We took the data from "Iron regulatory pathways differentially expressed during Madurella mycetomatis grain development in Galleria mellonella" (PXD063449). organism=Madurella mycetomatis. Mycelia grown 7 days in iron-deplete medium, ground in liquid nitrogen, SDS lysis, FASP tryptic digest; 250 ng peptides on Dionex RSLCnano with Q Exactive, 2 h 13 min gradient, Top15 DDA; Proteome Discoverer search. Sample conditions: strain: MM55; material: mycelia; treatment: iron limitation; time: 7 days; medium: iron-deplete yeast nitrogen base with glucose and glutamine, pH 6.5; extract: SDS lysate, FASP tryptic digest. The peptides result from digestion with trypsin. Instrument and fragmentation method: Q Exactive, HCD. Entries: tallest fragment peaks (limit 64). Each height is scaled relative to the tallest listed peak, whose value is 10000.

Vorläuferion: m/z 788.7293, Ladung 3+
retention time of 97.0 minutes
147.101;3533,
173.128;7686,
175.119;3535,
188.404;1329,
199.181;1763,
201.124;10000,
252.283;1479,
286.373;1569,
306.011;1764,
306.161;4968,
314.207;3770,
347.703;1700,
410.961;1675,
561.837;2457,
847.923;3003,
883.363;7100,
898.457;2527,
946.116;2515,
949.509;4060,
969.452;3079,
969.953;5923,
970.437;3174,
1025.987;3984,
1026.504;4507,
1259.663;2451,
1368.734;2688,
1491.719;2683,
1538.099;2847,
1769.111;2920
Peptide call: SLIIDEADRILEIGFEDEMR
Certainty: 90%
Monoisotopic mass: 2363.1679 Da; Bond coverage: 7 of 19; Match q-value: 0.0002; Order taken from the database: S1-L2, D5-E12, G14-E18
Annotation: 201.124 is b(2) | 173.128 is a(2) | 883.363 is y(7) | 969.953 is y(16)²⁺ isotope | 306.161 is y(2) | 1025.987 is y(17)²⁺ | 314.207 is b(3) | 175.119 is y(1) | 969.452 is y(16)²⁺ | 1368.734 is b(12)